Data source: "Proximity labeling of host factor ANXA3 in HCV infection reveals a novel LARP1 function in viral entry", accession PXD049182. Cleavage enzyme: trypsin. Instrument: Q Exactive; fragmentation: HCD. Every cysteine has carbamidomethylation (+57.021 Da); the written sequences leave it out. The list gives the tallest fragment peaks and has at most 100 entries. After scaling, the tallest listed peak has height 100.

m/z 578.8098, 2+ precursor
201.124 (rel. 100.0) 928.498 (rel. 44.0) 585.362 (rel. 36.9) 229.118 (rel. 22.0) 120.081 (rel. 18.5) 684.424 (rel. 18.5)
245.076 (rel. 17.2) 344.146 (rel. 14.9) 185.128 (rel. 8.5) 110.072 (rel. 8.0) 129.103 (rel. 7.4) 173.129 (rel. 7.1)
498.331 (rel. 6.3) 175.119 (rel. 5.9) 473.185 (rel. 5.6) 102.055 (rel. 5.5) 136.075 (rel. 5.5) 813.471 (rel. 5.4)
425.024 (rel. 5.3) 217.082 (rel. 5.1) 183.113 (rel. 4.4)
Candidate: DIDEVSSLLR[Label:13C(6)15N(4)] (prob. 99%)
Formula: C42[13C]6H83N9[15N]4O19
Calculated mass: 1155.6011 Da
Matched intensity: 82%
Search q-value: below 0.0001
Precursor neutral mass: 1155.605 Da
Residues whose order the peaks leave open: D1-I2, S7-L9
Marked peaks:
201.124	a2
928.498	y8
585.362	y5
229.118	b2
684.424	y6
245.076	int. DE
344.146	b3
185.128	y1
498.331	y4
473.185	b4
102.055	immonium E
813.471	y7
217.082	int. DE-CO